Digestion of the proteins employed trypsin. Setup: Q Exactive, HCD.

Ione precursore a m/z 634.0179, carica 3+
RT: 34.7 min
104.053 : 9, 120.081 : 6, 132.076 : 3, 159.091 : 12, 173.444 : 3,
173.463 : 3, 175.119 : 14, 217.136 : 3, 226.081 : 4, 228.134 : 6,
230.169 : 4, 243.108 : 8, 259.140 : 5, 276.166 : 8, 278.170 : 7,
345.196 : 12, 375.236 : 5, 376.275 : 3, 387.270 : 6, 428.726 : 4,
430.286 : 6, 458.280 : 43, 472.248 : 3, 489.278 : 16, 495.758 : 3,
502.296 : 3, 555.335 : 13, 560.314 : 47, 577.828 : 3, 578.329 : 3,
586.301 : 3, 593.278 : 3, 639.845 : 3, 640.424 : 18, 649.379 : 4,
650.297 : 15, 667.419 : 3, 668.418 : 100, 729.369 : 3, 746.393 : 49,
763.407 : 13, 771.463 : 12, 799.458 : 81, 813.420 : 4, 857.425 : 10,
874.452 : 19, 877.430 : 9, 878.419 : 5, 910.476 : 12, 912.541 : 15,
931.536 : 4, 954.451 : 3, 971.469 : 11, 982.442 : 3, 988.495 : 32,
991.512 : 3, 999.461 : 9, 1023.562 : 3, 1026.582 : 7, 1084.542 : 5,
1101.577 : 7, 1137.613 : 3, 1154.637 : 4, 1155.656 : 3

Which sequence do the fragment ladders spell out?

Precursor neutral mass is 1899.032 Da (m/z 634.0179, charge state 3+).

y series, read from the C-terminus, beginning at water plus a proton (19.018):
y1 175.119: +156.101 = R
y2 276.166: +101.047 = T
y3 375.236: +99.070 = V
y4 489.278: +114.042 = N
y5 560.314: +71.036 = A
y6 746.393: +186.079 = W
y7 874.452: +128.059 = Q
y8 988.495: +114.043 = N
y9 1101.577: +113.082 = L/I
Last y ion to whole peptide (MH+): 798.46 = an unresolved gap

Reading from the N-terminal end, the b series starts at a proton (1.007):
b1 345.196: +344.189 = D with the terminal +229.16
b2 458.280: +113.084 = L/I
b3 555.335: +97.055 = P
b4 668.418: +113.083 = L/I
b5 799.458: +131.040 = M
b6 912.541: +113.083 = L/I
b7 1026.582: +114.041 = N
b8 1154.637: +128.055 = Q

[+229.1629]-DLPLMINQWANVTR is the matched peptide, and its calculated mass is 1899.024 Da. These steps cannot tell L from I.

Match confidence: 90%
Fragment annotation: 175.119 -> y_1+ +R | 276.166 -> y_2+ +T | 375.236 -> y_3+ +V | 489.278 -> y_4+ +N | 560.314 -> y_5+ +A | 746.393 -> y_6+ +W | 874.452 -> y_7+ +Q | 988.495 -> y_8+ +N | 1101.577 -> y_9+ +I | 345.196 -> b_1+ +[+229.1629]-D | 458.280 -> b_2+ +L | 555.335 -> b_3+ +P | 668.418 -> b_4+ +L | 799.458 -> b_5+ +M | 912.541 -> b_6+ +I | 1026.582 -> b_7+ +N | 1154.637 -> b_8+ +Q | 259.140 -> y_2-NH3+ | 472.248 -> y_4-NH3+ | 729.369 -> y_6-NH3+ | 857.425 -> y_7-NH3+ | 428.726 -> y_7-H2O++ | 971.469 -> y_8-NH3+ | 1084.542 -> y_9-NH3+ | 1137.613 -> b_8-NH3+ | 430.286 -> a_2+ | 640.424 -> a_4+ | 771.463 -> a_5+ | 228.134 -> IN internal | 243.108 -> NQ internal | 104.053 -> imm M | 159.091 -> imm W | 230.169 -> tag ion